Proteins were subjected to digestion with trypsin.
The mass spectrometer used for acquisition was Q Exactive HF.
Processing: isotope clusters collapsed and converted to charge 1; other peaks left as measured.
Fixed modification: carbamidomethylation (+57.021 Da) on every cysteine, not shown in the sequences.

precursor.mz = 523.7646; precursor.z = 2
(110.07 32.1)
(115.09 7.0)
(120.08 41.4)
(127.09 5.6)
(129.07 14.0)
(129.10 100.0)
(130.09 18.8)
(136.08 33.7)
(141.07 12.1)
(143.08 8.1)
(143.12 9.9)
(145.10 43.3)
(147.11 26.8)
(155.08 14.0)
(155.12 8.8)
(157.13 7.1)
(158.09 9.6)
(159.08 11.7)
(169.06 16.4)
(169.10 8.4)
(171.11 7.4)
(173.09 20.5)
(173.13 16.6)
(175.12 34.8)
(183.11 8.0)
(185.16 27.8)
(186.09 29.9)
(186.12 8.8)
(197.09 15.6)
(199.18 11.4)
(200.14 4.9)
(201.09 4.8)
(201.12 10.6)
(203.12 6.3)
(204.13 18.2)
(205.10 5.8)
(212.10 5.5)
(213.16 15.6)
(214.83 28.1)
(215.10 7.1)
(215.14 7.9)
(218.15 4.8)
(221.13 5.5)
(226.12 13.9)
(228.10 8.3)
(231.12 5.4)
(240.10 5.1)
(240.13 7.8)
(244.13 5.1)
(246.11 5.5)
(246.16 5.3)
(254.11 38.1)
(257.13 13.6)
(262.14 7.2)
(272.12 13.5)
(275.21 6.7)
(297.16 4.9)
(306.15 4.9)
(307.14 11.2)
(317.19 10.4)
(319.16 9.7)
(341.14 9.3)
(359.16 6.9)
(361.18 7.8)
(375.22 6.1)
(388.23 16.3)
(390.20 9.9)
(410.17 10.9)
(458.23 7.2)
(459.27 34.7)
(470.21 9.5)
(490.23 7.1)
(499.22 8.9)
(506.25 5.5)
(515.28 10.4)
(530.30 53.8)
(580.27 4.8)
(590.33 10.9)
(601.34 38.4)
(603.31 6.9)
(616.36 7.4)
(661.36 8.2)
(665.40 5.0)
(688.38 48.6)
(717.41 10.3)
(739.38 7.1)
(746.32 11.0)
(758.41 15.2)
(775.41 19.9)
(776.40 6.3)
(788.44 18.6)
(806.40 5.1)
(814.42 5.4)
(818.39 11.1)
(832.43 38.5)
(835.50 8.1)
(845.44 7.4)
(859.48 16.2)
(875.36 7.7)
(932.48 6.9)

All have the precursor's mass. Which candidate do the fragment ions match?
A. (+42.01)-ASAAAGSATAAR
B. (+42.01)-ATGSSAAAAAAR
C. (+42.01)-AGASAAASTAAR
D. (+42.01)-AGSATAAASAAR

Candidate B. The b and y ion matches total 6 for A, 13 for B, 3 for C and 3 for D.

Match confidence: 99%
Peak labels: y6 530.30, y8 688.38, y10 832.43, y7 601.34, b3-H2O 254.11, y1 175.12, y5 459.27, y9 775.41, y4 388.23, b2-H2O 197.09, b3 272.12, y3 317.19, y1-NH3 158.09, b4-H2O 341.14, b6-H2O 499.22, int TGS-H2O 228.10, y11-H2O++ 458.23, b2 215.10, b4 359.16, int TGS 246.11, y10-H2O 814.42, y2 246.16, a3 244.13